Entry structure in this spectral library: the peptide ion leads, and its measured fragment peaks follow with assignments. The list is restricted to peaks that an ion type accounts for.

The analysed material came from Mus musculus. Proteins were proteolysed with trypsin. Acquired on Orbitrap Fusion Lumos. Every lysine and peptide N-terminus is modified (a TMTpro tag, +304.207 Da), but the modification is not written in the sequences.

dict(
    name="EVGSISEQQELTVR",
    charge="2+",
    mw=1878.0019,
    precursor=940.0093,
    data=[
    (158.092, 50, "y1-NH3"),
    (175.119, 602, "y1"),
    (258.109, 123, "internal-EQ"),
    (274.187, 72, "y2"),
    (305.215, 288, "cleaved tag"),
    (375.235, 57, "y3"),
    (406.263, 298, "a1"),
    (434.258, 999, "b1"),
    (488.321, 398, "y4"),
    (505.329, 61, "a2"),
    (533.326, 274, "b2"),
    (590.349, 134, "b3"),
    (617.367, 101, "y5"),
    (649.384, 72, "a4"),
    (659.366, 139, "b4-H2O"),
    (677.379, 274, "b4"),
    (745.424, 183, "y6"),
    (772.454, 89, "b5-H2O"),
    (790.464, 269, "b5"),
    (855.467, 85, "y7-H2O"),
    (873.480, 445, "y7"),
    (1002.527, 96, "y8"),
    (1006.539, 243, "b7"),
    (1089.553, 398, "y9"),
    (1134.598, 163, "b8"),
    (1202.640, 149, "y10"),
    (1289.664, 205, "y11"),
    (1346.693, 544, "y12"),
    (1391.700, 101, "b10"),
    (1445.761, 740, "y13")
]
)
Match probability: 99%

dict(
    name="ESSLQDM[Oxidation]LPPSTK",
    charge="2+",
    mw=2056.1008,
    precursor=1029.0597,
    data=[
    (305.214, 163, "cleaved tag"),
    (406.262, 205, "a1"),
    (434.257, 376, "b1"),
    (451.319, 181, "y1"),
    (521.289, 65, "b2"),
    (552.367, 77, "y2"),
    (580.328, 31, "a3"),
    (590.313, 25, "b3-H2O"),
    (608.320, 102, "b3"),
    (639.399, 74, "y3"),
    (693.408, 44, "a4"),
    (721.404, 106, "b4"),
    (736.452, 202, "y4"),
    (821.468, 23, "a5"),
    (833.504, 999, "y5"),
    (849.461, 98, "b5"),
    (936.495, 19, "a6"),
    (946.481, 20, "b6-H2O"),
    (946.584, 46, "y6"),
    (964.488, 385, "b6"),
    (1047.524, 248, "b7-CH4SO"),
    (1111.522, 137, "b7"),
    (1144.651, 31, "y8-CH4SO"),
    (1160.606, 193, "b8-CH4SO"),
    (1196.613, 32, "a8"),
    (1224.605, 106, "b8")
]
)
Match probability: 99%

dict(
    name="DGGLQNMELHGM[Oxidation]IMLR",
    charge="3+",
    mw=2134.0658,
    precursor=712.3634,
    data=[
    (110.071, 949, "imm(H)"),
    (158.092, 69, "y1-NH3"),
    (175.119, 469, "y1"),
    (271.177, 70, "y2-NH3"),
    (288.203, 69, "y2"),
    (305.214, 321, "cleaved tag"),
    (419.243, 96, "y3"),
    (420.242, 266, "b1"),
    (477.260, 99, "b2"),
    (506.290, 63, "a3"),
    (532.328, 106, "y4"),
    (534.284, 862, "b3"),
    (619.373, 383, "a4"),
    (647.368, 999, "b4"),
    (672.385, 721, "y6-CH4SO"),
    (736.382, 271, "y6"),
    (809.445, 760, "y7-CH4SO"),
    (873.443, 346, "y7"),
    (889.468, 575, "b6"),
    (922.530, 401, "y8-CH4SO"),
    (986.521, 72, "y8"),
    (1051.571, 288, "y9-CH4SO"),
    (1132.532, 90, "b8-NH3"),
    (1149.554, 260, "b8"),
    (1182.611, 138, "y10-CH4SO"),
    (1262.630, 97, "b9"),
    (1296.654, 192, "y11-CH4SO")
]
)
Match probability: 99%

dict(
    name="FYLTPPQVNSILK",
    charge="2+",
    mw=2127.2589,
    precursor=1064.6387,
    data=[
    (120.081, 43, "imm(F)"),
    (226.118, 91, "internal-PQ"),
    (305.214, 499, "cleaved tag"),
    (323.171, 148, "internal-PPQ"),
    (422.239, 175, "internal-PPQV"),
    (424.288, 246, "a1"),
    (451.320, 811, "y1"),
    (452.283, 999, "b1"),
    (536.281, 100, "internal-PPQVN"),
    (564.404, 580, "y2"),
    (587.351, 214, "a2"),
    (615.346, 850, "b2"),
    (623.316, 110, "internal-PPQVNS"),
    (650.401, 119, "y9(2+)"),
    (677.488, 183, "y3"),
    (700.436, 188, "a3"),
    (728.431, 825, "b3"),
    (764.521, 156, "y4"),
    (801.484, 115, "a4"),
    (811.469, 229, "b4-H2O"),
    (829.478, 912, "b4"),
    (878.564, 284, "y5"),
    (977.630, 124, "y6"),
    (1088.656, 64, "y7-NH3"),
    (1105.696, 68, "y7"),
    (1202.742, 188, "y8"),
    (1282.774, 134, "y9-NH3"),
    (1299.794, 694, "y9"),
    (1400.846, 60, "y10")
]
)
Match probability: 99%